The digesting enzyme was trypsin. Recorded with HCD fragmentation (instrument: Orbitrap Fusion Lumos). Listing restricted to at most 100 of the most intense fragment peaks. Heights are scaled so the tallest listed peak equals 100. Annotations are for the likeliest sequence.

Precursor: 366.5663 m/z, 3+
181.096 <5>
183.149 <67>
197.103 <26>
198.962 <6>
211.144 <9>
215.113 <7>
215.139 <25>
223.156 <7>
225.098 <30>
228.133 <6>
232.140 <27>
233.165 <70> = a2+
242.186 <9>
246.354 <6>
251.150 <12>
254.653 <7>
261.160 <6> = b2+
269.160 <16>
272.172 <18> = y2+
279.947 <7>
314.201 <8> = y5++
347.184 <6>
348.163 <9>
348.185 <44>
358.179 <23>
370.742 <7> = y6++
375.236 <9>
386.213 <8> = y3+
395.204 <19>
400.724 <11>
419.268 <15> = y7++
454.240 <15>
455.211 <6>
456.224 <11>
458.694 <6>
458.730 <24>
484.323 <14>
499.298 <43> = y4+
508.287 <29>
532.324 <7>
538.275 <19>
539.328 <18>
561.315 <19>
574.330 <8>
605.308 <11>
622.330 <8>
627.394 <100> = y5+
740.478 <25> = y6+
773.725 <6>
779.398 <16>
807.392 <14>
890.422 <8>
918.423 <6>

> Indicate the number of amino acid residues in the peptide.
9 residues long.

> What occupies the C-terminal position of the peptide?
Arginine, R.

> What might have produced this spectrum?
1) FIPIKINPR | 99%

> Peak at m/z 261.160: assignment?
The peak at m/z 261.160 belongs to b2+, i.e. the first 2 residues (FI), charge 1+.

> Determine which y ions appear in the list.
y2, y3, y4, y5, y6 and y7.

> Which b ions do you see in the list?
b2.

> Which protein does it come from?
Dynein heavy chain, cytoplasmic (CTHT_0038920, G0S3U5, Chaetomium thermophilum), residues 481 to 489.